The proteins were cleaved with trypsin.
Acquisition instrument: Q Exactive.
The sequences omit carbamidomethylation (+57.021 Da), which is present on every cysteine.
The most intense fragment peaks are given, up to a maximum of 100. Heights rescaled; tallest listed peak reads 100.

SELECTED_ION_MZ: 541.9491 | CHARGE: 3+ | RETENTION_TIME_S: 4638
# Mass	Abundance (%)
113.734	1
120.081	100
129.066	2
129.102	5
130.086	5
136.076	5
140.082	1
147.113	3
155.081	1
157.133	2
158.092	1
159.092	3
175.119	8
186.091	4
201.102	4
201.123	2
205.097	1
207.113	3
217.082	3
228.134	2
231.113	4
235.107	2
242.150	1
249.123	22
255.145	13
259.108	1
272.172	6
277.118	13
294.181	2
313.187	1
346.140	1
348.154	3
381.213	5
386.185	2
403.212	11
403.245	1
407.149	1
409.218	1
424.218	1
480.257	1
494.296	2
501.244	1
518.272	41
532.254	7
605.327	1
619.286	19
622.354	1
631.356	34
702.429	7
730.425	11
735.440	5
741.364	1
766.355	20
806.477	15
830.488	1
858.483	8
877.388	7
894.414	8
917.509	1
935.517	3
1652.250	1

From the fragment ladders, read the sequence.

Precursor m/z 541.9491 at 3+ works out to 1622.825 Da neutral mass.

Reading from the C-terminal end, the y series starts at water plus a proton (19.018):
y1 175.119: +156.101 = R
y2 272.172: +97.053 = P
y3 403.212: +131.040 = M
y4 532.254: +129.042 = E
y5 619.286: +87.032 = S
y6 766.355: +147.069 = F
y7 894.414: +128.059 = Q
Remainder from the last y ion to MH+: 729.42 = a gap, left open

Reading the b ions from the N-terminus, with a proton (1.007) as the start:
b? 403.245: +402.238 = a gap, left open
b? 518.272: +115.027 = D
b? 631.356: +113.084 = L/I
b? 730.425: +99.069 = V
b? 858.483: +128.058 = Q

Putting the steps together: {402.238}DLVQFSEMPR. This is not a full sequence. Each L may be isoleucine.

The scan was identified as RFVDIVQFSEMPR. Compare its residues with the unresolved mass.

Gap 402.238 -> RFV (402.238)
Total: 1622.824 Da calculated, 1622.825 Da from the precursor.

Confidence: 0.99
Peak identities: imm F at 120.081, b4 at 518.272, b5 at 631.356, y6 at 766.355, y5 at 619.286, y2-17 at 255.145, y3 at 403.212, b6 at 730.425, y7 at 894.414, y1 at 175.119, b7 at 858.483, a6 at 702.429, y7-17 at 877.388, y4 at 532.254, y2 at 272.172, int(SE) at 217.082, int(FS-28) at 207.113, int(FS) at 235.107, int(VQ) at 228.134, y3-17 at 386.185, b4-17 at 501.244, a7 at 830.488, y1-17 at 158.092, b3 at 403.245